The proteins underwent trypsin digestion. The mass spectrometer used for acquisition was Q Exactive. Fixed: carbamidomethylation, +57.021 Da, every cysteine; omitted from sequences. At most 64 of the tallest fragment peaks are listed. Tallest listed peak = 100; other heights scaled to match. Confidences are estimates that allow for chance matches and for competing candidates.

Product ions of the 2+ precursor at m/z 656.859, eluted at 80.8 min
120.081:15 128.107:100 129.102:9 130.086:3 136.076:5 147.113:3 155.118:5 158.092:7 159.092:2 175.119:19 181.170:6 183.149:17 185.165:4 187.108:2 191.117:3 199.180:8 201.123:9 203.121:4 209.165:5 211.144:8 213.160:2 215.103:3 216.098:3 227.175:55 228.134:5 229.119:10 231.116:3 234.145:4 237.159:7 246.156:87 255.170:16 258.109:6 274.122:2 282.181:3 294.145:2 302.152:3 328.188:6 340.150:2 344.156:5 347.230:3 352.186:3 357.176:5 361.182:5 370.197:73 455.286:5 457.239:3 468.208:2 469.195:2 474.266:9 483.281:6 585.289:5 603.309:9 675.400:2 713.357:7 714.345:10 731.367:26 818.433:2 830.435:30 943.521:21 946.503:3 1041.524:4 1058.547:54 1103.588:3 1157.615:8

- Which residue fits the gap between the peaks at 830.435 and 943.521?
  The gap amounts to 113.086; the matching residue is leucine or isoleucine (L/I) at residue mass 113.084.

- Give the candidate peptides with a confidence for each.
  - [+42.0106]-IVDLVQELDAR 85%

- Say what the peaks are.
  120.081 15 none
128.107 100 a1
129.102 9 none
130.086 3 none
136.076 5 none
147.113 3 none
155.118 5 none
158.092 7 y1-NH3
159.092 2 none
175.119 19 y1
181.170 6 none
183.149 17 none
185.165 4 internal LV-CO
187.108 2 internal VD-CO
191.117 3 none
199.180 8 none
201.123 9 internal DL-CO
203.121 4 none
209.165 5 none
211.144 8 none
213.160 2 internal LV
215.103 3 internal VD
216.098 3 none
227.175 55 a2
228.134 5 internal VQ
229.119 10 internal DL
231.116 3 none
234.145 4 none
237.159 7 b2-H2O
246.156 87 y2
255.170 16 b2
258.109 6 internal QE
274.122 2 none
282.181 3 none
294.145 2 none
302.152 3 none
328.188 6 internal VDL
340.150 2 none
344.156 5 y3-NH3
347.230 3 none
352.186 3 b3-H2O
357.176 5 internal VQE
361.182 5 y3
370.197 73 b3
455.286 5 a4
457.239 3 y4-NH3
468.208 2 none
469.195 2 none
474.266 9 y4
483.281 6 b4
585.289 5 none
603.309 9 y5
675.400 2 none
713.357 7 y6-H2O
714.345 10 y6-NH3
731.367 26 y6
818.433 2 none
830.435 30 y7
943.521 21 y8
946.503 3 none
1041.524 4 y9-NH3
1058.547 54 y9
1103.588 3 none
1157.615 8 y10

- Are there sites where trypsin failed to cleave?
  None present.

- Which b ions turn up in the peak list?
  b2, b3 and b4.

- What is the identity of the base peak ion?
  The annotation at m/z 128.107 is a1, which stands for the first residue (I), charge 1+, minus CO.